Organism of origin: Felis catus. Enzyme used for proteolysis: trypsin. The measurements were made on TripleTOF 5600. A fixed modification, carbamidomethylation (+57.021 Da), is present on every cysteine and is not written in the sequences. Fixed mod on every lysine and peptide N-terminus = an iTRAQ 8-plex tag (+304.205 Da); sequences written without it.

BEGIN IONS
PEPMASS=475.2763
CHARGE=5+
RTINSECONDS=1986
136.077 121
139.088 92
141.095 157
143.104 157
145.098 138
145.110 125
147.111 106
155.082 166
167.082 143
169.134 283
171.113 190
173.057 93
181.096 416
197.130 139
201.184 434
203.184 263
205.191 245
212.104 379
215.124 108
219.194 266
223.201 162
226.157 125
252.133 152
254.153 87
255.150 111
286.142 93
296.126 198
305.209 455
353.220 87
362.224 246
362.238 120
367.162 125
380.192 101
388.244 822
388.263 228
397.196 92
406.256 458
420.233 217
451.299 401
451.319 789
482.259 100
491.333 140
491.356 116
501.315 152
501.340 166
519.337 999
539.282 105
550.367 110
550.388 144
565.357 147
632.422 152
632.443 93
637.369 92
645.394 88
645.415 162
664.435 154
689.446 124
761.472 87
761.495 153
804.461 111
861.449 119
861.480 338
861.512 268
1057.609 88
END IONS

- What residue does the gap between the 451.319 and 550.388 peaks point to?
  They sit 99.069 apart, and that matches valine (V) (residue mass 99.068).

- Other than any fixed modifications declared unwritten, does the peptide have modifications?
  Negative.

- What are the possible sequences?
  TLLGDGPVVADPTAPNVK [secure, 99%]

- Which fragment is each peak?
  519.337 [b2+], 451.319 [y1+], 406.256 [b1+], 305.209 [tag ion], 861.512 [b6+], 501.340 [b2-H2O+], 664.435 [y3+], 632.422 [b3+], 550.388 [y2+], 226.157 [y1++], 689.446 [b4+], 491.356 [a2+], 804.461 [b5+], 482.259 [int PVVAD], 1057.609 [b8+], 761.472 [y4+]

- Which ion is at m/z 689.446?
  The ion observed at m/z 689.446 is b4+. It represents the first 4 residues (TLLG), charge 1+.

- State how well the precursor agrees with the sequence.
  Error in ppm: -5.1 (calculated m/z 475.2787).

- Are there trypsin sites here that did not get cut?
  No missed cleavages.

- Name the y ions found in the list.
  y1, y2, y3 and y4.